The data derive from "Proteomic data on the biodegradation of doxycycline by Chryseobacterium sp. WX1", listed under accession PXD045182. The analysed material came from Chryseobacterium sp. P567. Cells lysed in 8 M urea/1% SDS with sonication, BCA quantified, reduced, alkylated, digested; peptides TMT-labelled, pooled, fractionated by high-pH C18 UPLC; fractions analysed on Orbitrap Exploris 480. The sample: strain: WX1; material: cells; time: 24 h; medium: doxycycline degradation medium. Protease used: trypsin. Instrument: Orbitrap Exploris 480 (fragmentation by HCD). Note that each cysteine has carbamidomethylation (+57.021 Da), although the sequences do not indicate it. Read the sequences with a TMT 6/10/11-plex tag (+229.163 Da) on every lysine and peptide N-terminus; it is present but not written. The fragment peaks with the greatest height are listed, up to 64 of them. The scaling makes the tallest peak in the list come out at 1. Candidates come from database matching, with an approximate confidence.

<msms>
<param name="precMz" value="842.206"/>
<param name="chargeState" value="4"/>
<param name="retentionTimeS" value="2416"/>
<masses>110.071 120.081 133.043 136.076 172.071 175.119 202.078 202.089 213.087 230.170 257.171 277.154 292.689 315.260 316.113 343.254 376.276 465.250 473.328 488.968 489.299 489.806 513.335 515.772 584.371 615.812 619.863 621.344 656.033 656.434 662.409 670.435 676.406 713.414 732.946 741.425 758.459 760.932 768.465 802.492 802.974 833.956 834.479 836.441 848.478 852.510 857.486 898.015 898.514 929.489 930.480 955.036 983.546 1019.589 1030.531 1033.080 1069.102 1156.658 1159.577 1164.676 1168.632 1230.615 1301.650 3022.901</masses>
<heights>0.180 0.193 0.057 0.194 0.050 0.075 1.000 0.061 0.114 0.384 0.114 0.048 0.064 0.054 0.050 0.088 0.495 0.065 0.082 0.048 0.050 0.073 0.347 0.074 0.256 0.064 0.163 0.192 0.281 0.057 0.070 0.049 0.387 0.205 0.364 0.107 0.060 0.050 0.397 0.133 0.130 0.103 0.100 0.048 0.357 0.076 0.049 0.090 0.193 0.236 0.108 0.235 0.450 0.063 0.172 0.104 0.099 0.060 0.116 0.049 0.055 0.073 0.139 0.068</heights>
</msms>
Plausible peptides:
* YLDKPYIIACVNGVAAETSEEAHK (near certain)
Modifications: only the fixed ones; Elemental formula: C142[13C]12H244N33[15N]3O45S; Matched intensity: 64%; Bonds covered: 19 of 23; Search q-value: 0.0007; Neutral mass: 3364.795 Da
Labelled peaks: 110.071: H immonium, 133.043: C(cam) immonium, 136.076: Y immonium, 172.071: internal NG, 230.170: whole tag, 257.171: y2^2, 277.154: internal YI, 292.689: y3^2, 376.276: y1, 465.250: y6^2, 489.806: b4^2, 513.335: y2, 515.772: y7^2, 584.371: y3, 615.812: y9^2, 619.863: b6^2, 621.344: b3, 676.406: b7^2, 713.414: y4, 732.946: b8^2, 768.465: b9^2, 848.478: b10^2, 898.015: b11^2, 898.514: b11^2 13C, 929.489: y6, 955.036: b12^2, 983.546: b13^2, 1030.531: y7, 1033.080: b14^2, 1159.577: y8, 1168.632: b17^2, 1230.615: y9, 1301.650: y10